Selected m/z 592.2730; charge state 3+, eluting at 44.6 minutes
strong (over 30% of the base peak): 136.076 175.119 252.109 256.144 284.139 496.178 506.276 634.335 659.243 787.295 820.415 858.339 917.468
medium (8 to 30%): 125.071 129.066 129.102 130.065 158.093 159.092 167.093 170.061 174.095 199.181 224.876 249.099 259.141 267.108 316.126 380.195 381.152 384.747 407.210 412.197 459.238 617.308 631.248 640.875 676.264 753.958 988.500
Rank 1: [Carbamidomethyl]-GHEDYQAPWQVMTR
Est. probability: 0.65
Other candidates: GH[Carbamidomethyl]EDYQAPWQVMTR (0.10)
The peaks do not settle the modification site.
Annotation, assuming the first: 175.12 y1, 407.21 y3, 506.28 y4, 634.34 y5, 820.42 y6, 917.47 y7, 459.24 y7++, 988.50 y8, 252.11 b2, 381.15 b3, 496.18 b4, 659.24 b5, 787.30 b6, 858.34 b7, 158.09 y1-NH3, 259.14 y2-NH3, 617.31 y5-NH3, 631.25 a5, 249.10 internal-HE-H2O, 256.14 internal-PW-CO, 267.11 internal-HE, 284.14 internal-PW, 412.20 internal-PWQ, 136.08 imm Y, 159.09 imm W

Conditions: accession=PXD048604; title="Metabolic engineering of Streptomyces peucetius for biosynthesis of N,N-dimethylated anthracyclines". This sample is of Streptomyces peucetius subsp. caesius origin. The digest was prepared with trypsin. Instrument: Q Exactive HF, HCD.